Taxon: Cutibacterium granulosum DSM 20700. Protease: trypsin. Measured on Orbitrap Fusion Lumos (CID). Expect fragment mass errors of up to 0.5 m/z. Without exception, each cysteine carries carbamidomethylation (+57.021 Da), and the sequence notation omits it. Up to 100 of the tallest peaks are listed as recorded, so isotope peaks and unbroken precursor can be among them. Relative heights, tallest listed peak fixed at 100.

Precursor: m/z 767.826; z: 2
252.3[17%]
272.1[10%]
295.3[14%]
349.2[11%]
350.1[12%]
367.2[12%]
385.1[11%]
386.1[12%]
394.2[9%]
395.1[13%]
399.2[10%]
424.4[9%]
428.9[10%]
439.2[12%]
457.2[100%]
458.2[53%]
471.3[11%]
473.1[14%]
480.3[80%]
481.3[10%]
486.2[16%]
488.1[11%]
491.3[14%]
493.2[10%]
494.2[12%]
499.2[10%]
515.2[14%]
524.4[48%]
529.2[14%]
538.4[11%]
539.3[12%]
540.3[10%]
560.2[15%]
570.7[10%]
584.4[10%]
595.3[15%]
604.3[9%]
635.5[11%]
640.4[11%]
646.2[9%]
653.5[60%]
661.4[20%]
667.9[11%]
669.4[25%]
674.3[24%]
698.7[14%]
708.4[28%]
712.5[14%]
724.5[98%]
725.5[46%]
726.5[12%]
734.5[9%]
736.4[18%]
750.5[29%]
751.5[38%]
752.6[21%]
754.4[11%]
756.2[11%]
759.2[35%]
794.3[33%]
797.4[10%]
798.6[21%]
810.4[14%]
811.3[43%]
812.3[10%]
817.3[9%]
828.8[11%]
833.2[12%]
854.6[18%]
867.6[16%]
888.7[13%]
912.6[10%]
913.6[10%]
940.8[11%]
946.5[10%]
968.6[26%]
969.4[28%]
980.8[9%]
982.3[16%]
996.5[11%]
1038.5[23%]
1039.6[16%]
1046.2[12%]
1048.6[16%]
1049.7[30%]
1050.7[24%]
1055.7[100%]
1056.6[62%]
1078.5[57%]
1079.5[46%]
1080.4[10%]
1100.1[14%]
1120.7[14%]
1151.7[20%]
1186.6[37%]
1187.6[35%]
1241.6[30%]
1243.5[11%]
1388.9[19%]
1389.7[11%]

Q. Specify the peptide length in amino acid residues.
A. The peptide is 13 residues long.

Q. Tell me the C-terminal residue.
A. Lysine (K)

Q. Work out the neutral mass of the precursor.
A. (m/z − 1.00728) × 2 = 1533.637 Da.

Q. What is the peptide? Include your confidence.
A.
#1 GMCMSDEPGIYFK, almost certain, 99%

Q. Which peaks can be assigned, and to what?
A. 349.2: b3, 457.2: y3, 480.3: b4, 481.3: b4 M+1, 539.3: a5, 724.5: y6, 725.5: y6 M+1, 759.2: precursor-H2O(2+), 811.3: b7, 812.3: b7 M+1, 968.6: y8, 1055.7: y9, 1056.6: y9 M+1, 1078.5: b10, 1079.5: b10 M+1, 1186.6: y10, 1187.6: y10 M+1, 1241.6: b11

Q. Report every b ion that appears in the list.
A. b3, b4, b7, b10 and b11.

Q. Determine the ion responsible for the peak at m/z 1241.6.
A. The signal at m/z 1241.6 corresponds to b11, namely the first 11 residues (GMCMSDEPGIY), charge 1+.

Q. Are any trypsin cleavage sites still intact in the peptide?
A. Missed sites: 0.

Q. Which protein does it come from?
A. Xaa-Pro aminopeptidase (H641_07512, U1GC03), residues 440 to 452 (shared; other genes: 1).